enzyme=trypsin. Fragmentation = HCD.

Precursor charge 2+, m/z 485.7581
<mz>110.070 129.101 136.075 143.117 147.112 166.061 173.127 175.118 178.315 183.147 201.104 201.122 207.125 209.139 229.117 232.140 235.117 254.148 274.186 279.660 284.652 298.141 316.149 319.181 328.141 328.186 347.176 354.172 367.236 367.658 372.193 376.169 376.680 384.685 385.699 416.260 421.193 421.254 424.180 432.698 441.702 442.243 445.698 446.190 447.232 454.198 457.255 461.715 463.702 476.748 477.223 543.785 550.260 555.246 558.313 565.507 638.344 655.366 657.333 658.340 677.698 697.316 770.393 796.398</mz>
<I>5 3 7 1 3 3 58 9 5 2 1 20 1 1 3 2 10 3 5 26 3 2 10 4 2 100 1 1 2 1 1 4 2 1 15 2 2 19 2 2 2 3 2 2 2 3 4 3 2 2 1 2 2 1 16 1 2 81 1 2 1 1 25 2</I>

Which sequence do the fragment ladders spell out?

The precursor ion at m/z 485.7581 carries charge 2+, so its neutral mass is 969.502 Da.

y series, reading in from the C-terminus, initial value water plus a proton (19.018):
y1 175.118: +156.100 = R
y2 274.186: +99.068 = V
y3 421.254: +147.068 = F
y4 558.313: +137.059 = H
y5 655.366: +97.053 = P
y6 770.393: +115.027 = D
From the last y ion to the intact peptide (MH+): 200.12 = a gap (could be L/I + S, or T + V, in either order)

b ladder, read from the N-terminal end, beginning with a proton (1.007):
b2 201.122: +200.115 = a gap (could be L/I + S, or T + V, in either order)
b3 316.149: +115.027 = D
b5 550.260: +234.111 = a gap (could be A + Y, or F + S, or H + P, in either order)
b7 796.398: +246.138 = a gap (could be F + V, in either order)
MH+ less water exceeds the last b ion by 156.10, corresponding to R

Combined: (200.115 Da)DPHFVR. These steps give only the mass of each gap.

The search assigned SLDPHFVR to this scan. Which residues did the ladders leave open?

Gap 200.115 -> SL (200.116)
The whole peptide comes to 969.503 Da, against 969.502 measured.

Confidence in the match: very high
Annotated peaks: 110.070 is immonium H | 173.127 is a2 | 175.118 is y1 | 201.122 is b2 | 207.125 is int(PH-CO) | 229.117 is int(LD) | 235.117 is int(PH) | 274.186 is y2 | 279.660 is y4^2 | 298.141 is b3-H2O | 316.149 is b3 | 328.186 is y5^2 | 385.699 is y6^2 | 421.254 is y3 | 442.243 is y7^2 | 476.748 is p-H2O^2 | 550.260 is b5 | 558.313 is y4 | 638.344 is y5-NH3 | 655.366 is y5 | 770.393 is y6 | 796.398 is b7